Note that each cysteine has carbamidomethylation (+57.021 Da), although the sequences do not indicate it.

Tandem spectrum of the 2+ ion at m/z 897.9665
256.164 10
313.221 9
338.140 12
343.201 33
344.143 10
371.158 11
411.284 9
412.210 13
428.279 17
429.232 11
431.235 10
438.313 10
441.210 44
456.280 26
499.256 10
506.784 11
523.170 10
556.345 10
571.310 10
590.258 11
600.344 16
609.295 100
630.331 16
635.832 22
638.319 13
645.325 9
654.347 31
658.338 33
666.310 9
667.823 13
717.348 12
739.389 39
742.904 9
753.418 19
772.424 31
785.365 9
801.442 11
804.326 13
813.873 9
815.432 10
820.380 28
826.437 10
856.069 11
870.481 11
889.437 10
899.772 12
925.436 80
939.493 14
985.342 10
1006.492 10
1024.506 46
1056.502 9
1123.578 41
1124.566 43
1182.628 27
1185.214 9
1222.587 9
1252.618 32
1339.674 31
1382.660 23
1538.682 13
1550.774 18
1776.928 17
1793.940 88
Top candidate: LSAAISEVVSQTPAPSTH (confidence 0.90)
PTMs: none; Formula: C77H127N21O28; Precursor error: +1.4 ppm; Share of listed intensity explained: 43%; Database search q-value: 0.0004; Protein: Calpastatin (Cast, P51125); Specificity: one end was not made by the enzyme; Residues whose order the peaks leave open: L1-A4, S10-T12, P13-A14, P15-H18
Annotation:
256.164 10 int. AAI
313.221 9 none
338.140 12 none
343.201 33 b(4)
344.143 10 none
371.158 11 none
411.284 9 none
412.210 13 none
428.279 17 none
429.232 11 int. ISEV
431.235 10 none
438.313 10 none
441.210 44 y(4)
456.280 26 b(5)
499.256 10 none
506.784 11 none
523.170 10 none
556.345 10 none
571.310 10 none
590.258 11 none
600.344 16 none
609.295 100 y(6)
630.331 16 none
635.832 22 none
638.319 13 none
645.325 9 none
654.347 31 b(7)-H2O
658.338 33 none
666.310 9 none
667.823 13 none
717.348 12 none
739.389 39 none
742.904 9 none
753.418 19 b(8)-H2O
772.424 31 none
785.365 9 none
801.442 11 none
804.326 13 none
813.873 9 none
815.432 10 none
820.380 28 y(8)-H2O
826.437 10 none
856.069 11 none
870.481 11 b(9)
889.437 10 p-NH3(2+)
899.772 12 none
925.436 80 y(9)
939.493 14 none
985.342 10 none
1006.492 10 y(10)-H2O
1024.506 46 y(10)
1056.502 9 none
1123.578 41 y(11)
1124.566 43 none
1182.628 27 none
1185.214 9 none
1222.587 9 none
1252.618 32 y(12)
1339.674 31 y(13)
1382.660 23 none
1538.682 13 none
1550.774 18 none
1776.928 17 none
1793.940 88 none

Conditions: The sample originates from Mus musculus. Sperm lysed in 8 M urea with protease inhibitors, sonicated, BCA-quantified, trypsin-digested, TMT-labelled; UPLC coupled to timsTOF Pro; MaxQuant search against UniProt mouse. The sample: material: sperm from caudal epididymis; time: 8 weeks old; multiplexed genotypes: Tmem232 knockout and wild type. Proteins were digested with trypsin. Instrument = timsTOF Pro. Fragment m/z values are singly charged equivalents where a charge could be assigned, and as recorded otherwise.